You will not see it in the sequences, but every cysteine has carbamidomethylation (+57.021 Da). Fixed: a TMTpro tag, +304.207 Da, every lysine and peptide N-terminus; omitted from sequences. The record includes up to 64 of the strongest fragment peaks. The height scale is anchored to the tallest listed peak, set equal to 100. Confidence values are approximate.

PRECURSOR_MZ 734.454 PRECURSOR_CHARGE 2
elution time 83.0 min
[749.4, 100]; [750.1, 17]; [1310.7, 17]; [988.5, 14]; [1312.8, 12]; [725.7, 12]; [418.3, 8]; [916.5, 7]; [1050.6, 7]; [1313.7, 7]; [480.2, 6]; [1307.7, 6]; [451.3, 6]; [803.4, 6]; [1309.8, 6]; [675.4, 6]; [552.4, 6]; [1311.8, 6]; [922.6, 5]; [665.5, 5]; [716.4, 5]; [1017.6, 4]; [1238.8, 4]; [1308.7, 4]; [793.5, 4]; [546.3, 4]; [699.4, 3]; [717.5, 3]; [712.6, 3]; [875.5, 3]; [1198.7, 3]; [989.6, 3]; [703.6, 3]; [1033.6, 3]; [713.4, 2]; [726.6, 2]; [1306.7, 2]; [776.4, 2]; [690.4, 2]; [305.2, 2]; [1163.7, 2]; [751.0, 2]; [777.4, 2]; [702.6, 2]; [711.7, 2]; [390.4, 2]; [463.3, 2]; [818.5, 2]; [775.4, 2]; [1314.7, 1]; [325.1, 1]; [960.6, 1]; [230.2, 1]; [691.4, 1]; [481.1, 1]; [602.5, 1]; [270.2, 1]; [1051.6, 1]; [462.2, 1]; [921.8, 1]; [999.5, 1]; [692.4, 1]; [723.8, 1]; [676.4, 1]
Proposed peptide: LQEQLTK (0.80) or IQEQITK (0.20)
Fragment annotation (top candidate): 418.3 is b(1), 451.3 is y(1), 546.3 is b(2), 552.4 is y(2), 665.5 is y(3), 675.4 is b(3), 676.4 is b(3) isotope, 725.7 is precursor-18^2+, 793.5 is y(4), 803.4 is b(4), 916.5 is b(5), 922.6 is y(5), 1017.6 is b(6), 1033.6 is y(6)-17, 1050.6 is y(6), 1051.6 is y(6) isotope

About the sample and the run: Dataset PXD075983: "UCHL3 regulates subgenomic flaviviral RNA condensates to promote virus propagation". The sample material stems from Homo sapiens. The sample: strain: HEK293; material: streptavidin pulldown of cell lysate; extract: biotinylated proteins (BASU proximity labelling, streptavidin enrichment); mixed conditions: ZIKV sfRNA-BoxB or control RNA motif, Zika virus or mock infection. Protease: trypsin. The measurements used Q Exactive HF as the mass spectrometer and CID for fragmentation. MS2 resolution: low (0.5 m/z tolerance).